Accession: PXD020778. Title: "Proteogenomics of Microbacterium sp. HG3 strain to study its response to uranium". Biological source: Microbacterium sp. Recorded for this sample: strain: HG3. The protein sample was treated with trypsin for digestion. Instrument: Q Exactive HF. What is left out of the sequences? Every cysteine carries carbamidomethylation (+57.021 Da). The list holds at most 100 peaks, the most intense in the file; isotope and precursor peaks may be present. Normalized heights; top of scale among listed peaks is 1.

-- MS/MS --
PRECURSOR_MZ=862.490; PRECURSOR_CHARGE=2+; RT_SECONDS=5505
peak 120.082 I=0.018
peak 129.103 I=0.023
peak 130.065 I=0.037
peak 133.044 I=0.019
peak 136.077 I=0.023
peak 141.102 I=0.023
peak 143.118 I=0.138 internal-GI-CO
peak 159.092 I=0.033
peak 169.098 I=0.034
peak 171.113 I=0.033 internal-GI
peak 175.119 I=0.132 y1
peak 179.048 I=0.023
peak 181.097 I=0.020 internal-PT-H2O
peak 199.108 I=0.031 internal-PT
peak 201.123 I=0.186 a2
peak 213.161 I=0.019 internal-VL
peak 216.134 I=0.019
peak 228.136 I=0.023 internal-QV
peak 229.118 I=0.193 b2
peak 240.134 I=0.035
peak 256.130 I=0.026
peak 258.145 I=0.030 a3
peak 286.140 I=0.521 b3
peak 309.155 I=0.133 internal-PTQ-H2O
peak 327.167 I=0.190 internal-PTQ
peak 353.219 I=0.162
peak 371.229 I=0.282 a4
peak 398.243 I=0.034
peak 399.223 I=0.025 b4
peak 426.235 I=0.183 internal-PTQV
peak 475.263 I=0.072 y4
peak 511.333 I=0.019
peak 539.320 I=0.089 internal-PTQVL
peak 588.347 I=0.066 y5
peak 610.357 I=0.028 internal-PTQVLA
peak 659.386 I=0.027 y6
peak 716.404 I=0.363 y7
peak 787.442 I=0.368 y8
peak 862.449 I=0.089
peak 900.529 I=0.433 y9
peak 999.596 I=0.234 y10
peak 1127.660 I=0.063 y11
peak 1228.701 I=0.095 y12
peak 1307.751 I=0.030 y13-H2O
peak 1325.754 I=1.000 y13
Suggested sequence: LDGIPTQVLAGALTQAR 0.99
PTMs: none | Formula: C75H130N22O24 | Matched intensity: 89% | Bond coverage: 13 of 16 | Order taken from the database: L1-D2, T14-A16